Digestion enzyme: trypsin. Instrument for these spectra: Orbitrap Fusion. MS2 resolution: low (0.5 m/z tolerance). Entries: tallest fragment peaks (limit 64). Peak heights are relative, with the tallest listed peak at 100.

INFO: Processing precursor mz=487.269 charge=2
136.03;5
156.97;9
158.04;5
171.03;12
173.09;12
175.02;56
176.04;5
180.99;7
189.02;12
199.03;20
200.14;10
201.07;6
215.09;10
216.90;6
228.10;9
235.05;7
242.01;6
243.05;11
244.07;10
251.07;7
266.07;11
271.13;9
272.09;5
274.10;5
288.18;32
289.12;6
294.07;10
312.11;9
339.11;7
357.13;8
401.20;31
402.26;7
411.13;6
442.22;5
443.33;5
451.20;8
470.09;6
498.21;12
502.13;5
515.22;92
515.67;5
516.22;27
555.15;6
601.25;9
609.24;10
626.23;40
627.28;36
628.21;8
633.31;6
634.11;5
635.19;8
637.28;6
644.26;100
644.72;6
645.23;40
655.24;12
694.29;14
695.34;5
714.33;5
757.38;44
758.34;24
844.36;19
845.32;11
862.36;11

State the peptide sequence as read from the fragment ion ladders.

The precursor appears at m/z 487.269 with charge 2+; its neutral mass is 972.523 Da.

y series, reading in from the C-terminus, initial value water plus a proton (19.018):
y1 175.02: +156.00 = R
y2 288.18: +113.16 = L/I
y3 401.20: +113.02 = L/I
y4 515.22: +114.02 = N
y5 644.26: +129.04 = E
y6 757.38: +113.12 = L/I
y7 844.36: +86.98 = S
Remaining mass between the last y ion and MH+: 129.17 = E

Match = ESLENLLR, mass (calc.) = 972.524 Da. Caveat: nothing in these steps tells L from I.

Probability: 99%
Matched peaks: 156.97: y1-H2O, 175.02: y1, 189.02: a2, 199.03: b2-H2O, 216.90: b2, 271.13: y2-NH3, 288.18: y2, 312.11: b3-H2O, 401.20: y3, 402.26: y3 13C, 498.21: y4-NH3, 515.22: y4, 555.15: b5-H2O, 644.26: y5, 757.38: y6, 758.34: y6 13C, 844.36: y7, 845.32: y7 13C